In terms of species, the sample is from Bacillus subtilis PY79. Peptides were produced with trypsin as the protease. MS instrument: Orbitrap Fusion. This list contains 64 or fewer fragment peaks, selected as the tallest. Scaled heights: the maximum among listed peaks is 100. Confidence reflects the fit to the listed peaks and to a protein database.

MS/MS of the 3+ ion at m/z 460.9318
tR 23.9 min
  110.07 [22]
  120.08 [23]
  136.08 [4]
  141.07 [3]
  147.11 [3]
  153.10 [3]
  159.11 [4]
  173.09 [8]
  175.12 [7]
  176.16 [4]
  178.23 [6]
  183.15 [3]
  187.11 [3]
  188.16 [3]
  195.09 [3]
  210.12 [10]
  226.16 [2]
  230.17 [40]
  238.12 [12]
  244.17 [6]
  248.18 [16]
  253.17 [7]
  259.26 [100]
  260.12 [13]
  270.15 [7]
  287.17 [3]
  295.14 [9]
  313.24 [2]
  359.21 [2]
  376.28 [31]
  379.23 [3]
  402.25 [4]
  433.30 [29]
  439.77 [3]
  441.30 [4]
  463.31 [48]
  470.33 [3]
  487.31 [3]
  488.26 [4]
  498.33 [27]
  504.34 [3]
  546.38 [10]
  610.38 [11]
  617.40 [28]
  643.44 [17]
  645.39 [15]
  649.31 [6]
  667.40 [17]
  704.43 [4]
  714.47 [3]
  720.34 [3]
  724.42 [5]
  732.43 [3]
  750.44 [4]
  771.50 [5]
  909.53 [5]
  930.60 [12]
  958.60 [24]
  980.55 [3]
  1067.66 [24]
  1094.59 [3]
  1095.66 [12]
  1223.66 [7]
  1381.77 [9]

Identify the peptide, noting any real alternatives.
AGTSGVHGAPLGK(tmt) [0.99]

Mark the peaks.
| m/z | ion |
|---|---|
| 376.28 | y1 |
| 433.30 | y2 |
| 546.38 | y3 |
| 643.44 | y4 |
| 714.47 | y5 |
| 771.50 | y6 |
| 649.31 | b8-H2O |
| 720.34 | b9-H2O |
| 110.07 | imm H |
| 230.17 | tag ion |

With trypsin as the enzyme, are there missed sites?
There are none.

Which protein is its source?
Transketolase (tkt, P45694), residues 256 to 268.

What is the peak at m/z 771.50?
That peak, m/z 771.50, is y6: the last 6 residues (GAPLGK), charge 1+.